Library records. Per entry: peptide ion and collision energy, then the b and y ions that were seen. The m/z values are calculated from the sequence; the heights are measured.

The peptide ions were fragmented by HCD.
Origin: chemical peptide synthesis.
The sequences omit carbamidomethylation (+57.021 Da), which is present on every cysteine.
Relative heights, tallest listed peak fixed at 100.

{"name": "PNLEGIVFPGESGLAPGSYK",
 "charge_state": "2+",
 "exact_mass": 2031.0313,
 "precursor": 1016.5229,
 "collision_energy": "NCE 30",
 "peak_mz": [147.113,212.103,310.176,325.187,397.208,454.230,511.251,551.282,622.320,624.335,723.404,792.425,854.433,870.472,879.457,1008.500,1065.521,1162.574,1309.642,1408.711,1410.726,1578.816],
 "i": [4,49,4,39,3,38,30,100,24,39,23,7,5,11,11,7,8,91,51,38,7,9],
 "label": ["y1","b2","y2","b3","y3","y4","b5","y5","y6","b6","b7","y8","y17++","b8","y9","y10","y11","y12","y13","y14","b14","y16"]}

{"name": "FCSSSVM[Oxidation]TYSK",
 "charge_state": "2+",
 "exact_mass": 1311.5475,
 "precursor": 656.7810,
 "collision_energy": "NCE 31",
 "peak_mz": [147.113,234.145,308.106,395.138,397.208,498.256,583.247,645.291,744.360,831.392,918.424,1005.456,1165.486],
 "i": [16,18,56,4,13,17,18,23,14,21,36,100,10],
 "label": ["y1","y2","b2","b3","y3","y4","y10++","y5","y6","y7","y8","y9","y10"]}

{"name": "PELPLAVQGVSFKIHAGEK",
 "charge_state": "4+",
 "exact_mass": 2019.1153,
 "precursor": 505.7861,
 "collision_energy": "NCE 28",
 "peak_mz": [147.113,227.103,333.177,340.187,391.552,404.214,434.238,437.239,465.264,467.261,508.780,541.273,550.324,558.314,560.986,586.825,621.361,650.854,654.357,700.388,720.429,735.907,782.452,792.449,905.509,929.520,1016.552,1172.642],
 "i": [12,19,6,29,1,11,3,15,7,10,29,10,26,10,4,98,100,59,14,15,15,13,7,2,2,2,12,2],
 "label": ["y1","b2","y3","b3","y11+++","y4","y12+++","b4","y8++","y13+++","y9++","y5","b5","y10++","y16+++","y11++","b6","y12++","y6","y13++","b7","y14++","y7","y15++","b9","y8","y9","y11"]}

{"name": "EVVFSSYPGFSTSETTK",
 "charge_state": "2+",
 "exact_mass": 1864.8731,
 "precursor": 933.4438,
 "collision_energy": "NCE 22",
 "peak_mz": [147.113,229.118,328.187,349.208,475.255,527.756,562.287,565.283,649.319,666.330,753.362,769.854,812.383,819.388,900.431,957.452,1054.505,1217.568,1304.600,1391.633,1538.701,1637.769],
 "i": [2,16,22,3,7,3,7,3,5,2,6,7,9,5,2,4,100,16,13,19,11,2],
 "label": ["y1","b2","b3","y3","b4","y10++","b5","y5","b6","y6","y7","y14++","b7","y15++","y8","y9","y10","y11","y12","y13","y14","y15"]}

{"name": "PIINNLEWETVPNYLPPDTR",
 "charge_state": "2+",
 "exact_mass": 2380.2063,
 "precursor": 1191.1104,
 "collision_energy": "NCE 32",
 "peak_mz": [175.119,211.144,276.167,324.228,391.194,438.271,488.246,552.314,585.299,586.309,665.398,698.383,794.441,861.446,980.520,1072.542,1109.563,1171.611,1210.610,1272.658,1401.701,1587.780,1716.823],
 "i": [6,24,72,9,4,10,9,10,100,26,10,12,10,3,3,68,6,7,3,16,14,12,8],
 "label": ["y1","b2","y2","b3","y3","b4","y4","b5","y5","y10++","b6","y6","b7","y7","b8","y9","b9","y10","b10","y11","y12","y13","y14"]}

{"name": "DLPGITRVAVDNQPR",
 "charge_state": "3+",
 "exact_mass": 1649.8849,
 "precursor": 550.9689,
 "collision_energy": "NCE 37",
 "peak_mz": [175.119,229.118,272.172,400.230,514.273,527.791,578.315,626.338,629.300,634.857,663.368,711.894,728.369,799.406,898.474,1054.575],
 "i": [14,10,7,1,28,2,15,1,8,15,100,76,5,6,4,1],
 "label": ["y1","b2","y2","y3","y4","y9++","y10++","b12++","y5","y11++","y12++","y13++","y6","y7","y8","y9"]}